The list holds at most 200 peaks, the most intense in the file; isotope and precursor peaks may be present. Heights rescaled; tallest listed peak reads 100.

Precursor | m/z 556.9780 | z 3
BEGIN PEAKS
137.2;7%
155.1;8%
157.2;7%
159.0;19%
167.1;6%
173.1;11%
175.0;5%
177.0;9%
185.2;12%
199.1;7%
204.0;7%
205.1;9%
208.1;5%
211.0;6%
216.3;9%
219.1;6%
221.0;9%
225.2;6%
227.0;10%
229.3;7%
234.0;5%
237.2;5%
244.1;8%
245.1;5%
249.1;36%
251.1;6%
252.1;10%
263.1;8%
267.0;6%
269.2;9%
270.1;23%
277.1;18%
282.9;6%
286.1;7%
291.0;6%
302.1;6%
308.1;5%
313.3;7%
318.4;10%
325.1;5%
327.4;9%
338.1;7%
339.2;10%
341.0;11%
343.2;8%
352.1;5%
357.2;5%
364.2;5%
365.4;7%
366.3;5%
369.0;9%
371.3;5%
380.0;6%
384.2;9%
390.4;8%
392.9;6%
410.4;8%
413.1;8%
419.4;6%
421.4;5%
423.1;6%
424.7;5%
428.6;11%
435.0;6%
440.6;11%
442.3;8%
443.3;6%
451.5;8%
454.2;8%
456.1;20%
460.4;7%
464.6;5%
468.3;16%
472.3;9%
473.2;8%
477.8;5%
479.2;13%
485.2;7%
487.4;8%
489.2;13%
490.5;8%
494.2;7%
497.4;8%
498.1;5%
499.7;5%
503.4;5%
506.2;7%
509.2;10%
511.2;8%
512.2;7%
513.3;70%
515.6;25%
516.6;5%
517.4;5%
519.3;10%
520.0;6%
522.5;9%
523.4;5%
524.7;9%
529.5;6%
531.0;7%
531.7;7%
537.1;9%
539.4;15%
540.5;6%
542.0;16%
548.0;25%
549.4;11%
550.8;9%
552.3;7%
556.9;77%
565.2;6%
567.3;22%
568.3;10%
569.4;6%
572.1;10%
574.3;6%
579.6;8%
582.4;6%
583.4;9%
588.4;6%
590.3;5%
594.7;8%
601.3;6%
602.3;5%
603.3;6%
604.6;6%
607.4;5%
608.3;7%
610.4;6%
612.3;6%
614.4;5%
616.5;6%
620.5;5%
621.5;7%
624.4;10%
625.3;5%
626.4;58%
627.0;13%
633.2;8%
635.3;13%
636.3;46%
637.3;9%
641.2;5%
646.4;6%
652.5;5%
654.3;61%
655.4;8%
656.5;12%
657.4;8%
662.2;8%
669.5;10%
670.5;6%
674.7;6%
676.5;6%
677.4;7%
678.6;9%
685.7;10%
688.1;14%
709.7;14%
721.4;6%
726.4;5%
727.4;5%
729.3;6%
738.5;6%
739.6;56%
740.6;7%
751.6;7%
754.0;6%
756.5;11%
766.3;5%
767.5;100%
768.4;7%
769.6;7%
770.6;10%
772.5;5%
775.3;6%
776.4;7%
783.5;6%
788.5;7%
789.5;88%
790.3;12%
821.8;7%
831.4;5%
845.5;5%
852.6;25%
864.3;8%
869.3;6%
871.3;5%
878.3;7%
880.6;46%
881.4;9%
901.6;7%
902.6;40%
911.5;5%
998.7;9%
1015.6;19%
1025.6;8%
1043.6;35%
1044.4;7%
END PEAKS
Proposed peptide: R(+10)PFGVSLLYIGWDK(+8)
How sure: very high, 99%
Monoisotopic mass: 1667.9154 Da
Bond coverage: 10 of 13
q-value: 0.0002
Organism: Homo sapiens
Observed mass: 1667.912 Da
Order not fixed by the main ion series: R1-G4
Annotation:
155.1	y1
159.0	imm W
270.1	y2
384.2	b7 2+
456.1	y3
468.3	b4
513.3	y4
522.5	b9 2+
539.4	a5
567.3	b5
568.3	b5 M+1
626.4	y5
636.3	b6-H2O
637.3	b6-H2O M+1
654.3	b6
655.4	b6 M+1
767.5	b7
768.4	b7 M+1
789.5	y6
790.3	y6 M+1
880.6	b8
881.4	b8 M+1
902.6	y7
1015.6	y8
1043.6	b9

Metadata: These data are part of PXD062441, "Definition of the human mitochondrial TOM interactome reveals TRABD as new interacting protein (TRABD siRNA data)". The sample analysed here came from Homo sapiens. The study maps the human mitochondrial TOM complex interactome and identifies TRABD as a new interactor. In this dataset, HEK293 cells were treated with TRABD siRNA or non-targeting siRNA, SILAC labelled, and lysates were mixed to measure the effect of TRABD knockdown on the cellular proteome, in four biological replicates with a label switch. Experimental condition: strain: HEK293 Flp-In T-REx; material: whole cell lysate; medium: SILAC DMEM high glucose with 10% dialyzed FBS; time: 72 h after siRNA transfection; silac mix: TRABD siRNA versus non-targeting siRNA. The protein sample was treated with trypsin for digestion. The instrument in this experiment was Orbitrap Ascend; ions were fragmented by HCD. Expect fragment mass errors of up to 0.5 m/z.